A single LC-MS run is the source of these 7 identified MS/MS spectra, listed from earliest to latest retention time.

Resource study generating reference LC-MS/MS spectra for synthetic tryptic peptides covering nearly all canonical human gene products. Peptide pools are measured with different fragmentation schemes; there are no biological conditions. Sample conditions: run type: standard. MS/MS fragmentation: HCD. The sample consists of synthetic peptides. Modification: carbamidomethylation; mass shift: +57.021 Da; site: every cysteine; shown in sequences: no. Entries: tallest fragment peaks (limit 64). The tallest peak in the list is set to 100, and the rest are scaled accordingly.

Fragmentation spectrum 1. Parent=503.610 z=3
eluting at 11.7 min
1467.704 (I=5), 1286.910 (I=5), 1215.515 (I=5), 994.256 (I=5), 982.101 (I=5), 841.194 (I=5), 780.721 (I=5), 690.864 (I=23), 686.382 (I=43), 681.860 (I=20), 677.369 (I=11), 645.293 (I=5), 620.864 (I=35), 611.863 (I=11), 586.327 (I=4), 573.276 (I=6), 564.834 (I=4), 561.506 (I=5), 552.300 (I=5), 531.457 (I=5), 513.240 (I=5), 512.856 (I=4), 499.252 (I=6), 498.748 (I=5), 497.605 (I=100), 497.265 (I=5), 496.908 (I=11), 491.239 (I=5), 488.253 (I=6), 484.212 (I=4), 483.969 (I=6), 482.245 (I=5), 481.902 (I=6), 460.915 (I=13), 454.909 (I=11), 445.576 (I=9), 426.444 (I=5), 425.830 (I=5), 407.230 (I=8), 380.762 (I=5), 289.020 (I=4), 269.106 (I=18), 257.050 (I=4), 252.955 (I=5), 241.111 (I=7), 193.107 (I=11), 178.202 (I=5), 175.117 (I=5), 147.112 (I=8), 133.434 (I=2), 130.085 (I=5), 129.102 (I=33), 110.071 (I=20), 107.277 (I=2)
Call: HMIIHRGEKPYK
ID confidence: 90%
Close rivals: -
Labelled peaks:
ion	m/z
y1+	147.112
y3+	407.230
y10++	620.864
y11++	686.382
b2+	269.106
b11++	681.860
y1-H2O+	129.102
y1-NH3+	130.085
y10-H2O++	611.863
y11-H2O++	677.369
a2+	241.111
p-H2O+++	497.605
immonium H	110.071

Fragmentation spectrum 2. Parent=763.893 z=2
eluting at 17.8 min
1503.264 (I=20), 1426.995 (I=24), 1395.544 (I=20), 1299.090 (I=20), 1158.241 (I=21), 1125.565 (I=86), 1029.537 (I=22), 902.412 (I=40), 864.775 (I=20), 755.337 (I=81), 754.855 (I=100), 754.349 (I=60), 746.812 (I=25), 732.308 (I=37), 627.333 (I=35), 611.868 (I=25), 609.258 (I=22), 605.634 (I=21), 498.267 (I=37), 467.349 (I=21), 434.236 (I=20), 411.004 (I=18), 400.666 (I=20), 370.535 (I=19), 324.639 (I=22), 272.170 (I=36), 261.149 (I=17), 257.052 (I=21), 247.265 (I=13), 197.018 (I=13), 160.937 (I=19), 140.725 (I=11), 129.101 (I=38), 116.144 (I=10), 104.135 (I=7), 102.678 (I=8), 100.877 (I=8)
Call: LCKPCKLEPEPR
ID confidence: 90%
Close rivals: -
Labelled peaks:
ion	m/z
y2+	272.170
y4+	498.267
y9+	1125.565
y10++	627.333

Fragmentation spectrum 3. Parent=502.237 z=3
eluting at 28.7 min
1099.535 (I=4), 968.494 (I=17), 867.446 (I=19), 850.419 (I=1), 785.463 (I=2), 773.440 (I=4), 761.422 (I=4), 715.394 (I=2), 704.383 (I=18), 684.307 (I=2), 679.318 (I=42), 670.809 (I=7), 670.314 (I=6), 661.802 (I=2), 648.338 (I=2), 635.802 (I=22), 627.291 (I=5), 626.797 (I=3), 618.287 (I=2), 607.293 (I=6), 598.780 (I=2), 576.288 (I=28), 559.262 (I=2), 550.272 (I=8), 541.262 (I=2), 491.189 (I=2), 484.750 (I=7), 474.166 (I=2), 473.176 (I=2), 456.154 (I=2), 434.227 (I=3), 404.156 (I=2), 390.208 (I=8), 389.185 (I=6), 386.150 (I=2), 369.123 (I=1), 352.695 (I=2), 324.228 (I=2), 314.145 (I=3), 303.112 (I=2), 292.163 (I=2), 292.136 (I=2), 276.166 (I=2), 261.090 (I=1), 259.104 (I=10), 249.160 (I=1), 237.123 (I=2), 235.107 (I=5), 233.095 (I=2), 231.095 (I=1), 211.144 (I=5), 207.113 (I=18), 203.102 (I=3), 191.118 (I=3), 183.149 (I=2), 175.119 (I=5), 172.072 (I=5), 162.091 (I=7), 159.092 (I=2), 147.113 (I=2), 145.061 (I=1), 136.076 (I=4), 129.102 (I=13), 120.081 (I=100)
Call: FSGNMTYKWNTR
ID confidence: 99%
Close rivals: -
Labelled peaks:
ion	m/z
y1+	175.119
y2+	276.166
y3+	390.208
y4+	576.288
y5+	704.383
y5++	352.695
y6+	867.446
y6++	434.227
y7+	968.494
y7++	484.750
y8+	1099.535
y8++	550.272
y9++	607.293
y10++	635.802
y11++	679.318
b2+	235.107
y4-NH3+	559.262
y6-NH3+	850.419
y8-H2O++	541.262
y9-NH3++	598.780
y10-H2O++	626.797
y10-NH3++	627.291
y11-H2O++	670.314
y11-NH3++	670.809
a2+	207.113
int. SG	145.061
int. GN	172.072
int. MT	233.095
int. SGN	259.104
int. YK	292.163
int. GNM	303.112
int. GNMT	404.156
immonium F	120.081
immonium Y	136.076
immonium W	159.092

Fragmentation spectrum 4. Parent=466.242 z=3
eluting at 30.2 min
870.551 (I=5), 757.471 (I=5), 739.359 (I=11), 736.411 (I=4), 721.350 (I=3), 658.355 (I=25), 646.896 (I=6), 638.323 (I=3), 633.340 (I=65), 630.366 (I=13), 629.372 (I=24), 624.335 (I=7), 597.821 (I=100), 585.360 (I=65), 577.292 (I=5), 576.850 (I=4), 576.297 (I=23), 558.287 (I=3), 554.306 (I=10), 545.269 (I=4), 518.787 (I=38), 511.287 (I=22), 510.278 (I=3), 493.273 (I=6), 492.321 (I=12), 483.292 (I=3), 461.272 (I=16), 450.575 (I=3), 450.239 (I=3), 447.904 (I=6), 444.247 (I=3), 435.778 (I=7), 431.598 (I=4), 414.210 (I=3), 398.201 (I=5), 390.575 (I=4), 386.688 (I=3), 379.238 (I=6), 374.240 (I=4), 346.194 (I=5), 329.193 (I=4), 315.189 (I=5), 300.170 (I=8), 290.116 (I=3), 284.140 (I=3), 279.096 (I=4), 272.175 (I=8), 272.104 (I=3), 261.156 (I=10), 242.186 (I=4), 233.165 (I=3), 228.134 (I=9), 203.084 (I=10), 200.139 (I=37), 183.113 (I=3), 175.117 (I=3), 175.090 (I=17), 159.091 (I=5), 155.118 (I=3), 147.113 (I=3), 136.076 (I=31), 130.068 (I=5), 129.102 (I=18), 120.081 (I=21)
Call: MASAPWPERVPR
ID confidence: 99%
Close rivals: -
Labelled peaks:
ion	m/z
y1+	175.117
y8++	518.787
y9++	554.306
y10++	597.821
y11++	633.340
b2+	203.084
b3+	290.116
y6-NH3+	736.411
y8-NH3++	510.278
y11-H2O++	624.335
b3-H2O+	272.104
a2+	175.090
immonium W	159.091

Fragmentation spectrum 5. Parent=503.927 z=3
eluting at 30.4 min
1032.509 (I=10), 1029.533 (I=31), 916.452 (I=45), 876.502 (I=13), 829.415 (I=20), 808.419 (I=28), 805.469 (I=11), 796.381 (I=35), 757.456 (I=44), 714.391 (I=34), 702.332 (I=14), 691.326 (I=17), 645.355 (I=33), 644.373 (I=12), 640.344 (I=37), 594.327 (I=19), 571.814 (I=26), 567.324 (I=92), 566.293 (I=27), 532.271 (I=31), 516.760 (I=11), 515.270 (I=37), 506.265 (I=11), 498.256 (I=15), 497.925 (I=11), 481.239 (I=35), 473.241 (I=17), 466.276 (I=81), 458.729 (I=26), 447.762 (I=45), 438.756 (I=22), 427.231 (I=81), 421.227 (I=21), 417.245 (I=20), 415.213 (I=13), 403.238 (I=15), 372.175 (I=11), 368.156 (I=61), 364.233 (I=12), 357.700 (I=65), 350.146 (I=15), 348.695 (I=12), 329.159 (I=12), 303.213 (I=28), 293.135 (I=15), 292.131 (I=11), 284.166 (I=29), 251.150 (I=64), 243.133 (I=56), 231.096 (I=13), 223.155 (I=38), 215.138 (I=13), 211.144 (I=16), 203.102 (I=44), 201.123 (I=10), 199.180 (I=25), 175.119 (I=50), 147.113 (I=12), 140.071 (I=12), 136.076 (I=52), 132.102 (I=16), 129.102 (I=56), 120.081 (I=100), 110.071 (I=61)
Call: TEHLLSDFTYKR
ID confidence: 99%
Close rivals: -
Labelled peaks:
ion	m/z
y1+	175.119
y2+	303.213
y3+	466.276
y4+	567.324
y4++	284.166
y5+	714.391
y5++	357.700
y6+	829.415
y6++	415.213
y7+	916.452
y7++	458.729
y8+	1029.533
y8++	515.270
y9++	571.814
y10++	640.344
y10+++	427.231
b2+	231.096
b3+	368.156
b4+	481.239
b5+	594.327
b7+	796.381
y5-H2O++	348.695
y8-H2O++	506.265
b3-H2O+	350.146
a2+	203.102
p-H2O+++	497.925
p-NH3+++	498.256
int. LS	201.123
int. HL-CO	223.155
int. HL	251.150
int. HLL	364.233
immonium H	110.071
immonium F	120.081
immonium Y	136.076

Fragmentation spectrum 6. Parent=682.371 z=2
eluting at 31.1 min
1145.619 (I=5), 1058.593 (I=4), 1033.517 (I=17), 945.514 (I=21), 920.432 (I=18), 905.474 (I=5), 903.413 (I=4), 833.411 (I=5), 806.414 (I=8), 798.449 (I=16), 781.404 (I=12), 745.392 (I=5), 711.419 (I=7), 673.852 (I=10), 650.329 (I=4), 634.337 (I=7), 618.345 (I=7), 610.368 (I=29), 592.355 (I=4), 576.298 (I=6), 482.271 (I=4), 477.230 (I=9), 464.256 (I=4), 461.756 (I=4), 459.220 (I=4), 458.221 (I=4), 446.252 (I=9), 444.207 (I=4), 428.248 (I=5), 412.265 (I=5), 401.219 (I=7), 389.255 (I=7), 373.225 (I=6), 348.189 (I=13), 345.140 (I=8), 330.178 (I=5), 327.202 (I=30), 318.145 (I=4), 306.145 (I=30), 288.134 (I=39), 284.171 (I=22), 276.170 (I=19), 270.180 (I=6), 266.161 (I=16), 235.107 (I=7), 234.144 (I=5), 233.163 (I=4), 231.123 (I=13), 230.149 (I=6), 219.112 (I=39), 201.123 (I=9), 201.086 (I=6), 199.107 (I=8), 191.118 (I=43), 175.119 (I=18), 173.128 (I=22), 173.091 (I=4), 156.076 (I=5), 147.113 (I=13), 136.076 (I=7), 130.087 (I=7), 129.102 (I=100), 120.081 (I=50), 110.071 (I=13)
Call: AFSIFSTPTKHK
ID confidence: 99%
Close rivals: -
Labelled peaks:
ion	m/z
y1+	147.113
y2+	284.171
y3+	412.265
y5+	610.368
y6+	711.419
y7+	798.449
y8+	945.514
y9+	1058.593
y10+	1145.619
b2+	219.112
b3+	306.145
y1-H2O+	129.102
y1-NH3+	130.087
y2-H2O+	266.161
y5-H2O+	592.355
y8-H2O++	464.256
b3-H2O+	288.134
b4-H2O+	401.219
b8-H2O+	833.411
a2+	191.118
p-NH3++	673.852
int. SI-CO	173.128
int. TP	199.107
int. SI	201.123
int. TK	230.149
int. FS	235.107
int. PTK	327.202
int. FSI-H2O	330.178
int. FSI	348.189
int. TPTK	428.248
immonium H	110.071
immonium F	120.081

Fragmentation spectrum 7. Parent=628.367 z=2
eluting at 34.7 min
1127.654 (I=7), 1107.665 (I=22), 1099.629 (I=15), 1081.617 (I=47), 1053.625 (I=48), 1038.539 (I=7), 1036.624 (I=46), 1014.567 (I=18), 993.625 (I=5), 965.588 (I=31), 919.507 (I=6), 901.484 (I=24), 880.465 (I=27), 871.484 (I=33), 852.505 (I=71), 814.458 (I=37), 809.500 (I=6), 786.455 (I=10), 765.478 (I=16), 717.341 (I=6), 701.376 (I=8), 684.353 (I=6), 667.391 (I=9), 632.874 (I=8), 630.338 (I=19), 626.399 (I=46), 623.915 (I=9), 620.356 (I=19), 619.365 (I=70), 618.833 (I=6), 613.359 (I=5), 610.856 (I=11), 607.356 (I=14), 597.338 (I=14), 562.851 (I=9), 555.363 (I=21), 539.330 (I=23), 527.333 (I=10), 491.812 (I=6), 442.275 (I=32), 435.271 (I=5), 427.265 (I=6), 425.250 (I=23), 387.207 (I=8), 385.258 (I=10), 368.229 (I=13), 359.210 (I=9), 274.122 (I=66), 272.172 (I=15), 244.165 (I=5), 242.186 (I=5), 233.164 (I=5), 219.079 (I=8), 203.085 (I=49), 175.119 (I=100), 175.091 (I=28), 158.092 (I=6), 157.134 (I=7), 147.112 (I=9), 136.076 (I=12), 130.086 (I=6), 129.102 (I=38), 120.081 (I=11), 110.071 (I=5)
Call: MAALSRALGPLR
ID confidence: 99%
Close rivals: -
Labelled peaks:
ion	m/z
y1+	175.119
y3+	385.258
y4+	442.275
y5+	555.363
y6+	626.399
y8++	435.271
y9++	491.812
y10++	527.333
y11++	562.851
b2+	203.085
b3+	274.122
b4+	387.207
b6+	630.338
b7+	701.376
b8+	814.458
b9+	871.484
b11+	1081.617
y1-NH3+	158.092
y3-NH3+	368.229
y4-NH3+	425.250
y7-NH3+	765.478
y8-NH3+	852.505
y9-NH3+	965.588
y10-NH3+	1036.624
y11-NH3+	1107.665
b7-NH3+	684.353
a2+	175.091
a4+	359.210
a11+	1053.625
p-H2O++	619.365